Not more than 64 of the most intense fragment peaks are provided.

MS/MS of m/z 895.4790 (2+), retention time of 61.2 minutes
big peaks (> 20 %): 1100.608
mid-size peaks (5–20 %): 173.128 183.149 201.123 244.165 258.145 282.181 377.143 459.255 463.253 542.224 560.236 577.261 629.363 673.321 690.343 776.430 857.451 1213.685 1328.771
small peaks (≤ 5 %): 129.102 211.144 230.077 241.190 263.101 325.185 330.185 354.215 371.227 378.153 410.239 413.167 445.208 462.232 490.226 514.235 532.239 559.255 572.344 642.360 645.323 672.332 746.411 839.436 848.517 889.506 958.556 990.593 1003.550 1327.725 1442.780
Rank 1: SIFDNLPNIFGISQPK
Assignment confidence: 99%
Modifications: none; Matched intensity: 81%; Backbone bonds with an ion: 12 of 15; Protein match: FAS1 domain-containing protein (NEZAVI_LOCUS4502, A0A9P0E940); Residues the ladder does not order: S1-I2, S13-Q14, P15-K16
Fragment ions: y10 = 1100.608, int(FDN) = 377.143, a2 = 173.128, y7 = 776.430, y6 = 629.363, y4 = 459.255, b6 = 690.343, y2 = 244.165, b2 = 201.123, b6-17 = 673.321, b5-17 = 560.236, int(GIS) = 258.145, y11 = 1213.685, int(LP-28) = 183.149, b5 = 577.261, b4-18 = 445.208, int(LP) = 211.144, b6-18 = 672.332, y9 = 1003.550, int(IFDN) = 490.226, b5-18 = 559.255, int(NLP) = 325.185, y13 = 1442.780, y12 = 1327.725, int(FD) = 263.101, y8 = 889.506, b3-18 = 330.185, y3-18 = 354.215, y1-18 = 129.102, y5 = 572.344, int(PNIFGI) = 642.360, int(DN) = 230.077

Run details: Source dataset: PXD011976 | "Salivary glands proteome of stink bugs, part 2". Source organism: Nezara viridula. Conditions of this sample: material: salivary glands; sex and stage: mature female; extract: soluble protein extract, trypsin digest. enzyme=trypsin. Spectrometer: Q Exactive Plus.